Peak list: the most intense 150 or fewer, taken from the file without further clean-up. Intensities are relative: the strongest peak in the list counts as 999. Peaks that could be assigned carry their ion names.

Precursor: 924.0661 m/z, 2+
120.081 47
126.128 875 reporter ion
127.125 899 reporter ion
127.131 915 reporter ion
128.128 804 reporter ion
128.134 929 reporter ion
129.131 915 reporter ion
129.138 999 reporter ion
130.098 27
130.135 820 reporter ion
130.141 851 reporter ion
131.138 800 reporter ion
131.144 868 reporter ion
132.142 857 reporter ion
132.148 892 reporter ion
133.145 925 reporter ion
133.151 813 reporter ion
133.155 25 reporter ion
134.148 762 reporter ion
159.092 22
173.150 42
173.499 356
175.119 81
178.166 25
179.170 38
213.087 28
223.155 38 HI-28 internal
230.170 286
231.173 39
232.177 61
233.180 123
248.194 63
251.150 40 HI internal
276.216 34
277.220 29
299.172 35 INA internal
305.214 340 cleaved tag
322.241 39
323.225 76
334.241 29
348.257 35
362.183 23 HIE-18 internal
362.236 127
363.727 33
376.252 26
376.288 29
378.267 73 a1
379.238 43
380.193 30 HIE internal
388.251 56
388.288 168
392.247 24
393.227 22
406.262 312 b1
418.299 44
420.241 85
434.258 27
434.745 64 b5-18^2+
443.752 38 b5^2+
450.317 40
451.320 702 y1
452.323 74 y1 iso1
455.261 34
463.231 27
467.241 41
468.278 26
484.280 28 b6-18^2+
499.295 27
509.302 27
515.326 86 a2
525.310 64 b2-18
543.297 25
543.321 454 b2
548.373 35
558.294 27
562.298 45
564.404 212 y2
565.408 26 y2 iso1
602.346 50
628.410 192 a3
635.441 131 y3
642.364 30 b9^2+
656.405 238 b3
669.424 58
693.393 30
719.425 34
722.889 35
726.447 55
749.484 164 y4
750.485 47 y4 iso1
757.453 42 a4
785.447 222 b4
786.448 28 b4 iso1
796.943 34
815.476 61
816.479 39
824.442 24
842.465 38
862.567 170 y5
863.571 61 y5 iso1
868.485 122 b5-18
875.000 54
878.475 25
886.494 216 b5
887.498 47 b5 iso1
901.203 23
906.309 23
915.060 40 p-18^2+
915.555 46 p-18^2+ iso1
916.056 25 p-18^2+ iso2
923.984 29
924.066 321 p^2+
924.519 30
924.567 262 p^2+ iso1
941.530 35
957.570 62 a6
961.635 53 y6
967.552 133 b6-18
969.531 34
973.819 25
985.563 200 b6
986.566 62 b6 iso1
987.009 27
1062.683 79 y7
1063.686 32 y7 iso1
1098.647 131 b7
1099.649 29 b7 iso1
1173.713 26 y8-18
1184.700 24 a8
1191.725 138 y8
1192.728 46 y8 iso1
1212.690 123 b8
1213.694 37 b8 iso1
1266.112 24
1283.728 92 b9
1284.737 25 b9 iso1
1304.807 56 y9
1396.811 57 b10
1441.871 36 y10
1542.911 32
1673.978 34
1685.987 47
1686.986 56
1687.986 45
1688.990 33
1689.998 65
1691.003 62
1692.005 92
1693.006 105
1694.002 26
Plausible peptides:
#1 [TMTpro]-THIETVINALK[TMTpro]	high, 99%
Modifications: a TMTpro tag on the N-terminus and a TMTpro tag on K11
Molecular formula: C71[13C]14H145N17[15N]4O23
Calculated monoisotopic mass: 1846.1173 Da
Backbone bonds with an ion: 10 of 10
Source protein: AP-2 complex subunit alpha-2 (Ap2a2, P18484)
Location: 367-377
Protein's organism: Rattus norvegicus
Residues whose order the peaks leave open: none

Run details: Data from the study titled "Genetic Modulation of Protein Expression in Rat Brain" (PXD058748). The sample was sourced from Rattus norvegicus. Sample conditions: material: whole brain. Proteins were subjected to digestion with trypsin. Spectra were acquired by HCD fragmentation; the instrument was Orbitrap Fusion.